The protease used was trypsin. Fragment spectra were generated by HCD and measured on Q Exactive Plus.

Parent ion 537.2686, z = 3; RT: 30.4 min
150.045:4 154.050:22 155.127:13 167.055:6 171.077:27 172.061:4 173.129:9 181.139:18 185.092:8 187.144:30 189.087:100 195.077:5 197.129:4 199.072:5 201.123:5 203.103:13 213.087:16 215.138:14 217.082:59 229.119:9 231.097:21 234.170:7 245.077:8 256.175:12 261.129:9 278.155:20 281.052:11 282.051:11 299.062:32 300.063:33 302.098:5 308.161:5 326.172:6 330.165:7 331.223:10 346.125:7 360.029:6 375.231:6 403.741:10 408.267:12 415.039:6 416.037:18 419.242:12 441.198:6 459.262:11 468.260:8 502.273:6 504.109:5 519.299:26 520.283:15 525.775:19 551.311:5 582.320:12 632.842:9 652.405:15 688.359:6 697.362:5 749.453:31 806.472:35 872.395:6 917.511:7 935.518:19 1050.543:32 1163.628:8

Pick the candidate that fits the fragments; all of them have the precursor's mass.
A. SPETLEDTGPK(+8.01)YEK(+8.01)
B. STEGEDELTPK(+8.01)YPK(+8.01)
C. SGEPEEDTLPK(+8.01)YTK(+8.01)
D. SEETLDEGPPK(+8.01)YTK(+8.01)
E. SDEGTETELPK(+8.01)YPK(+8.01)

Best fit: D

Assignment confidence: very high, 99%
Matched peaks: 155.13 [y1], 187.14 [int(TL-CO)], 189.09 [a2], 197.13 [int(TL-H2O)], 199.07 [b2-H2O], 201.12 [int(LD-CO)], 203.10 [int(ET-CO)], 213.09 [int(ET-H2O)], 215.14 [int(TL)], 217.08 [b2], 229.12 [int(LD)], 231.10 [int(ET)], 234.17 [int(PK(+8.01))], 245.08 [int(DE)], 256.18 [y2], 302.10 [int(DEG)], 330.17 [int(TLD)], 331.22 [int(PPK(+8.01))], 346.13 [b3], 375.23 [y6++], 403.74 [y7++], 419.24 [y3], 459.26 [y8-H2O++], 468.26 [y8++], 525.78 [y9++], 582.32 [y10++], 632.84 [y11++], 652.41 [y5], 688.36 [y12-H2O++], 697.36 [y12++], 749.45 [y6], 806.47 [y7], 917.51 [y8-H2O], 935.52 [y8], 1050.54 [y9], 1163.63 [y10]